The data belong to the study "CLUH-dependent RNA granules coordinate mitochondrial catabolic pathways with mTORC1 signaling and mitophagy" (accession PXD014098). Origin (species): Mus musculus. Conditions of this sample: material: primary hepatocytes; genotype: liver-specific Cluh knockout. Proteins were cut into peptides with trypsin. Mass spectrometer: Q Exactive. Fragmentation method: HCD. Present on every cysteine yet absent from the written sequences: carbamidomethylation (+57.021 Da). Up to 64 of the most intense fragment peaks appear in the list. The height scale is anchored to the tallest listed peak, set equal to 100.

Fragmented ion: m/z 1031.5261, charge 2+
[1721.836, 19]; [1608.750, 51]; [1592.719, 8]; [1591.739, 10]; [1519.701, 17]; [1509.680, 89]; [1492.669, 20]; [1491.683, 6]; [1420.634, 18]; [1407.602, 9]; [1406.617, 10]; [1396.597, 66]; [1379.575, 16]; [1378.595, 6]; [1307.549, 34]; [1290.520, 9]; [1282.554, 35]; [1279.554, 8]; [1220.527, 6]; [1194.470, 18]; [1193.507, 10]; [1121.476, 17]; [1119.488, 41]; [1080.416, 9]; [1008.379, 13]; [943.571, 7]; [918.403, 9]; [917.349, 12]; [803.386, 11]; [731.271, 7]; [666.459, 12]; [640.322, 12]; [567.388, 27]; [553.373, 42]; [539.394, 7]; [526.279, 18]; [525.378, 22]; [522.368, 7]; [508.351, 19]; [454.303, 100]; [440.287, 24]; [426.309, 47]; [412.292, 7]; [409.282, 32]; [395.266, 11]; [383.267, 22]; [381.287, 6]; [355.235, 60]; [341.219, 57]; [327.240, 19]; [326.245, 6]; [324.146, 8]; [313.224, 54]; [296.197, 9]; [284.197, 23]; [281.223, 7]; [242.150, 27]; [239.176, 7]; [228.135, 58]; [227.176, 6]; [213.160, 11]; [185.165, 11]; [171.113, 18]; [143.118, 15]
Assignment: VAGLLVLNYSNDYNHWLA
Confidence: 99%
Mods: none
Molecular formula: C96H140N24O27
Theoretical neutral mass: 2061.0320 Da
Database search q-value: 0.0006
Precursor neutral mass: 2061.038 Da
Peptide ends: one end was not made by the enzyme
Residues whose order the peaks leave open: V1-A2, S10-D12, H15-A18
Fragment assignments: y4 at 526.279, y5 +N at 640.322, y6 +Y at 803.386, y9 +SND at 1119.488, y10 +Y at 1282.554, y11 +N at 1396.597, y12 +L at 1509.680, y13 +V at 1608.750, y14 +L at 1721.836, b2 +VA at 171.113, b3 +G at 228.135, b4 +L at 341.219, b5 +L at 454.303, b6 +V at 553.373, b7 +L at 666.459, b9 +NY at 943.571, y11-H2O at 1378.595, y11-NH3 at 1379.575, y12-H2O at 1491.683, a2 at 143.118, a4 at 313.224, a5 at 426.309, a6 at 525.378, int LV-CO at 185.165, int LV at 213.160, int LL at 227.176, int AGL at 242.150, int GLL at 284.197, int HW at 324.146, int LLV at 326.245, int AGLL at 355.235, int GLLV at 383.267, int LVLN at 440.287